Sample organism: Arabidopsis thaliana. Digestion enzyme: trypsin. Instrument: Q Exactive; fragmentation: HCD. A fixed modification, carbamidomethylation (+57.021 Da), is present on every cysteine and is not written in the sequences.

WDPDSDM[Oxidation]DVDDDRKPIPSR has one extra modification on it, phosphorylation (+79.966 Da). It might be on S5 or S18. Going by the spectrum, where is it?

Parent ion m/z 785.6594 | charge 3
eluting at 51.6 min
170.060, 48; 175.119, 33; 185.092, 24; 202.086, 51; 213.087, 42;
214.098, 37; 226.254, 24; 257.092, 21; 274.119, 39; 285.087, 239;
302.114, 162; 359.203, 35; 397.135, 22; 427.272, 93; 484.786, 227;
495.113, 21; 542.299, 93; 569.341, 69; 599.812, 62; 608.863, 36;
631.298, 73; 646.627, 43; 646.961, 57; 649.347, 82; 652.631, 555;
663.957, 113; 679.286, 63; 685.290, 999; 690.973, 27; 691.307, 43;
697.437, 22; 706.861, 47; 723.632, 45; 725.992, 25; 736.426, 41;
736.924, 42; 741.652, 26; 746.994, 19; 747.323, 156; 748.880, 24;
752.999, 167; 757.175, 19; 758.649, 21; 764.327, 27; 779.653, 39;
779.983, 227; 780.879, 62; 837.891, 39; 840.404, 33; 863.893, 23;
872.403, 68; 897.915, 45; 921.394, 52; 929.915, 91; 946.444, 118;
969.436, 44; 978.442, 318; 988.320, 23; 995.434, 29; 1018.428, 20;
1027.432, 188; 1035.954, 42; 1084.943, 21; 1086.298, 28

The site is S5, that is, WDPDS[Phospho]DM[Oxidation]DVDDDRKPIPSR. Supporting ion data: y7²⁺ at 427.272, y8²⁺ at 484.786 and y9²⁺ at 542.299. Fit: S5, not S18.

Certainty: firm, 99%
Marked peaks: 175.119 y1, 274.119 a2, 302.114 b2, 359.203 y3, 427.272 y7²⁺, 484.786 y8²⁺, 495.113 int. DPDS[Phospho], 542.299 y9²⁺, 569.341 y5, 599.812 y10²⁺, 649.347 y11²⁺, 685.290 y17³⁺, 697.437 y6, 706.861 y12²⁺, 723.632 y18³⁺, 752.999 parent-H3PO4³⁺, 757.175 int. PDS[Phospho]DM[Oxidation]D, 764.327 parent-CH4SO³⁺, 779.653 parent-H2O³⁺, 779.983 parent-NH3³⁺, 837.891 y14²⁺, 872.403 y15-H3PO4²⁺, 921.394 y15²⁺, 929.915 y16-H3PO4²⁺, 978.442 y17-H3PO4²⁺, 995.434 y17-CH4SO²⁺, 1018.428 y17-H2O²⁺, 1027.432 y17²⁺, 1035.954 y18-H3PO4²⁺, 1084.943 y18²⁺